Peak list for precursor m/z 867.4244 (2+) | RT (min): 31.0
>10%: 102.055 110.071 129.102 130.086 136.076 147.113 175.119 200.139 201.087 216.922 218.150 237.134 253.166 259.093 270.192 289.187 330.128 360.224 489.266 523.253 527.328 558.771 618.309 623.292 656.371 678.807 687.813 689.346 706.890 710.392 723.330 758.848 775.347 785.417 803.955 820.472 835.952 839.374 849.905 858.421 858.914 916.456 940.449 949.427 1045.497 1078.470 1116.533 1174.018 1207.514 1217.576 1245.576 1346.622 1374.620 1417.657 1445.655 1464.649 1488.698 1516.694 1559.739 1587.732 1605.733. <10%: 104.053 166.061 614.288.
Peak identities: y1 +K at 147.113; y2 +A at 218.150; y3 +A at 289.187; y4 +A at 360.224; y5 +E at 489.266; y6 +E at 618.309; y7 +A at 689.346; y9 +ME at 949.427; y10 +E at 1078.470; y11 +E at 1207.514; y14 +SAV at 1464.649; b2 +LR at 270.192; b5 +SAV at 527.328; b6 +E at 656.371; b7 +E at 785.417; b8 +M at 916.456; b9 +E at 1045.497; b9 2+ at 523.253; b10 +A at 1116.533; b10 2+ at 558.771; b11 +E at 1245.576; b11 2+ at 623.292; b12 +E at 1374.620; b12 2+ at 687.813; b13 +A at 1445.655; b13 2+ at 723.330; b14 +A at 1516.694; b14 2+ at 758.848; b15 +A at 1587.732; y1-H2O at 129.102; y1-NH3 at 130.086; y2-H2O at 200.139; b2-NH3 at 253.166; b11-H2O 2+ at 614.288; b12-H2O 2+ at 678.807; a11 at 1217.576; a12 at 1346.622; a13 at 1417.657; a14 at 1488.698; a15 at 1559.739; precursor-H2O 2+ at 858.421; precursor-NH3 2+ at 858.914; EA internal at 201.087; EE internal at 259.093; EAE internal at 330.128; imm. E at 102.055; imm. M at 104.053
Sequences that fit: {"LRSAVEEMEAEEAAAK": 0.99}
Mods: none
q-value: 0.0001
Protein: Dickkopf-related protein 3 (DKK3, Q9UBP4)
Protein positions: 65-80
Protein's organism: Homo sapiens
Neutral mass: 1732.834 Da
Residues whose order the peaks leave open: L1-R2, S3-V5

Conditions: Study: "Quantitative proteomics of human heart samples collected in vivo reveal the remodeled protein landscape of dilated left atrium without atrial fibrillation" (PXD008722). Species: Homo sapiens. The sample: material: right atrium biopsy; clinical group: mitral valve regurgitation; fraction: 8. Proteolysis was carried out with trypsin. The peptide ions were fragmented by HCD; the mass spectrometer was Q Exactive.